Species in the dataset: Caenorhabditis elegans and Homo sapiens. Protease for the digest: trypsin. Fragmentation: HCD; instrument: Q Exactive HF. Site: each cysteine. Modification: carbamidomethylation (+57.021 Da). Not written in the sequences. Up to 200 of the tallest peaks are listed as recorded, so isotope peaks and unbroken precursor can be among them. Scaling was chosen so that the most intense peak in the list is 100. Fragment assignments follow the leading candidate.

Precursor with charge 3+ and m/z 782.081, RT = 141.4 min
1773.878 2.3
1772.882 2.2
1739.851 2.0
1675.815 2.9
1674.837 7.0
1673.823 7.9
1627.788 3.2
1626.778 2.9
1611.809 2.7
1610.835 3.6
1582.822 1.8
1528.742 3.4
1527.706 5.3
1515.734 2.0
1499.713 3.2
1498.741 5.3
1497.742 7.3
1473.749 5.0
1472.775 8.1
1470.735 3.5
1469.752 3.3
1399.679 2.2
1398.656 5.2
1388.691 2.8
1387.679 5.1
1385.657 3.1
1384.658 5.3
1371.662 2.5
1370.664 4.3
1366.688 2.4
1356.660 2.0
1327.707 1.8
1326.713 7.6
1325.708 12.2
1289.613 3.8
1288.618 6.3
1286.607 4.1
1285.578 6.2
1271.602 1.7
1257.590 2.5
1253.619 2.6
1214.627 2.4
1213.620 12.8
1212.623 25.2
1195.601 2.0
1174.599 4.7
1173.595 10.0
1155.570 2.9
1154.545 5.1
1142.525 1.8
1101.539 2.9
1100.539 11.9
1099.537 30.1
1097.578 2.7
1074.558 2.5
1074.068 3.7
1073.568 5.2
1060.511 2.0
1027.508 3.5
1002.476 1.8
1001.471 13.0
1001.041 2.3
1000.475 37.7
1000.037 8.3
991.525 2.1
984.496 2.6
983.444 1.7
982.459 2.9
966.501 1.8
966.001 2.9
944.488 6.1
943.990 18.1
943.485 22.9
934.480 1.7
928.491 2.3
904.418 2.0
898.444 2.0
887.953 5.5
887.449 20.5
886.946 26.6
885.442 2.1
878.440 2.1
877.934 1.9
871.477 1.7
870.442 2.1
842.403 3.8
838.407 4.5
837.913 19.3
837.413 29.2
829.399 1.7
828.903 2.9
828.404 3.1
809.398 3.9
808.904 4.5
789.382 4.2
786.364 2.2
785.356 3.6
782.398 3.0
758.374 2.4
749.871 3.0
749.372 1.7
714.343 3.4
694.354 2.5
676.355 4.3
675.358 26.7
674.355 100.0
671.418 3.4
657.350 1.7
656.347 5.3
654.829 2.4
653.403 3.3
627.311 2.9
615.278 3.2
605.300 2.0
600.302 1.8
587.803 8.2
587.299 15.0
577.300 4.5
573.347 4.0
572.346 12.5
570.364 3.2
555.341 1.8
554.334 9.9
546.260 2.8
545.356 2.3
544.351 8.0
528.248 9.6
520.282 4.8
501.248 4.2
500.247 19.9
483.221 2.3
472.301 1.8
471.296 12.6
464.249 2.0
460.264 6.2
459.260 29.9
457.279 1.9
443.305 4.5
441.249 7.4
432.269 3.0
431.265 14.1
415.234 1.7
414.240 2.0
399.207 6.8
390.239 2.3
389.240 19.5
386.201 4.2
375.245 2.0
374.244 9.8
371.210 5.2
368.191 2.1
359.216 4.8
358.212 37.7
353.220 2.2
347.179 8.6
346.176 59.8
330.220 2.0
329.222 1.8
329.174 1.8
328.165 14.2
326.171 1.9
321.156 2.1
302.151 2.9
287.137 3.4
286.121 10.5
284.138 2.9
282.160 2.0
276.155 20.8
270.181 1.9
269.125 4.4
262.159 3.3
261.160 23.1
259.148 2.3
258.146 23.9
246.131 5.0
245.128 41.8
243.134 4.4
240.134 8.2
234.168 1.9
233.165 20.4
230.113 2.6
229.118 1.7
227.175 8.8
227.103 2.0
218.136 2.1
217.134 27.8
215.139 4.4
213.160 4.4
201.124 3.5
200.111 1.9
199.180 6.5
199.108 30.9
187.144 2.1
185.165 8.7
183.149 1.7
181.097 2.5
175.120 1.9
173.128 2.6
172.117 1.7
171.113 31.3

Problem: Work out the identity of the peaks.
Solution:
- a2, 171.11
- a2+i, 172.12
- b2-H2O, 181.10
- internal LV-CO, 185.17
- b2, 199.11
- internal LL-CO, 199.18
- b2+i, 200.11
- internal DL-CO, 201.12
- internal LV, 213.16
- internal LE-CO, 215.14
- internal PF-CO, 217.13
- internal PF-CO+i, 218.14
- internal LL, 227.18
- internal DL, 229.12
- internal TQ, 230.11
- internal FL-CO, 233.17
- internal FL-CO+i, 234.17
- internal LE, 243.13
- internal PF, 245.13
- internal PF+i, 246.13
- y2-H2O, 258.15
- y2-H2O+i, 259.15
- internal FL, 261.16
- internal GTQ-H2O, 269.13
- internal LVG, 270.18
- y2, 276.16
- internal PGM, 286.12
- internal GTQ, 287.14
- internal GML, 302.15
- b3-H2O, 328.17
- b3, 346.18
- b3+i, 347.18
- internal PFL, 358.21
- internal PFL+i, 359.22
- internal FLL, 374.24
- internal FLL+i, 375.25
- internal VGTQ, 386.20
- y3, 389.24
- y3+i, 390.24
- internal PGML, 399.21
- a4, 431.27
- a4+i, 432.27
- b4-H2O, 441.25
- b4, 459.26
- b4+i, 460.26
- internal PFLL, 471.30
- internal PFLL+i, 472.30
- internal DLRD, 500.25
- internal DLRD+i, 501.25
- y4, 520.28
- internal PGMLE, 528.25
- a5, 544.35
- a5+i, 545.36
- b5-H2O, 554.33
- b5-H2O+i, 555.34
- internal PFLLV, 570.36
- b5, 572.35
- b5+i, 573.35
- y5, 577.30
- y10^2, 587.30
- y10^2+i, 587.80
- b6-H2O, 653.40
- y6-H2O, 656.35
- y6-H2O+i, 657.35
- b6, 671.42
- y6, 674.36
- y6+i, 675.36
- y12^2, 694.35
- y13-H2O^2, 749.37
- y13-NH3^2, 749.87
- y13^2, 758.37
- y7, 789.38
- y14^2, 808.90
- y15-H2O^2, 828.40
- y15-H2O^2+i, 828.90
- y15-H2O^2+2i, 829.40
- y15^2, 837.41
- y15^2+i, 837.91
- y16-H2O^2, 877.93
- y16-H2O^2+i, 878.44
- y16^2, 886.95
- y16^2+i, 887.45
- y16^2+2i, 887.95
- y8, 904.42
- y17-H2O^2, 934.48
- y17^2, 943.49
- y17^2+i, 943.99
- y17^2+2i, 944.49
- y18-NH3^2, 991.53
- y18^2, 1000.04
- y9, 1060.51
- y19^2, 1073.57
- y19^2+i, 1074.07
- y10-H2O, 1155.57
- y10, 1173.60
- y10+i, 1174.60
- y11-NH3, 1271.60
- y11, 1288.62
- y11+i, 1289.61
- y12-NH3, 1370.66
- y12-NH3+i, 1371.66
- y12, 1387.68
- y12+i, 1388.69
- y13-H2O, 1497.74
- y13-H2O+i, 1498.74
- y13, 1515.73
- y15, 1673.82
- y15+i, 1674.84
- y16, 1772.88
- y16+i, 1773.88

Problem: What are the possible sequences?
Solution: TPFLLVGTQVDLRDDPGMLEK (almost certain)

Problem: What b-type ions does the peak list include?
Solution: b2, b3, b4, b5 and b6.